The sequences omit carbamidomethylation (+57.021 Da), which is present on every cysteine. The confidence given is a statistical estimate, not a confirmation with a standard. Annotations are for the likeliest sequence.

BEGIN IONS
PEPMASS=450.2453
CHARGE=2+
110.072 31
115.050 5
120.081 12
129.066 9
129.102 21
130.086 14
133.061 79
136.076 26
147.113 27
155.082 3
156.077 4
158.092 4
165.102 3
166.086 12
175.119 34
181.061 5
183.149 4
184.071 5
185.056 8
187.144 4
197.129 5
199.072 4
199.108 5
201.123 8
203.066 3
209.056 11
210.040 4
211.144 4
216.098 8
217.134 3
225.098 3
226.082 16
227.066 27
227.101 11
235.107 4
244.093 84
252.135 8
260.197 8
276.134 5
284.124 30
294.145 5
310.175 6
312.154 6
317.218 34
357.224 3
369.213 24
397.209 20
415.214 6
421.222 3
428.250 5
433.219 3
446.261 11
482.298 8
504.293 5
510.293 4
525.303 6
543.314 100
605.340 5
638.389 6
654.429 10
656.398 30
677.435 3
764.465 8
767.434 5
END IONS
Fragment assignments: {"y1": 147.113, "y2": 260.197, "y3": 317.218, "y4": 446.261, "y5": 543.314, "y6": 656.398, "b2": 244.093, "y1-H2O": 129.102, "y1-NH3": 130.086, "y4-H2O": 428.250, "y5-H2O": 525.303, "y6-H2O": 638.389, "y7-NH3": 767.434, "b2-H2O": 226.082, "b2-NH3": 227.066, "a2": 216.098, "internal-LP-CO": 183.149, "internal-PE-CO": 199.108, "internal-LP": 211.144, "internal-PE": 227.101, "internal-PEG": 284.124, "internal-LPEG": 397.209}
Ranked matches:
* DQLPEGLK, 99%
Calculated monoisotopic mass: 898.4760 Da
Precursor mass error: +0.1 ppm
Bonds covered: 6 of 7
Measured neutral mass: 898.476 Da
Order taken from the database: D1-Q2

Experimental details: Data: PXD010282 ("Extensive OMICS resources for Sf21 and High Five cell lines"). Species listed for the study: Spodoptera frugiperda and Trichoplusia ni. Conditions of this sample: strain: Sf21; material: cells; extract: tryptic peptides, high pH reversed-phase prefractionated; method: MaxQuant Andromeda peak list, HCD FTMS. Protease: trypsin. Peaks come from MaxQuant's processed lists, in which most multiply charged fragments are given as 1+.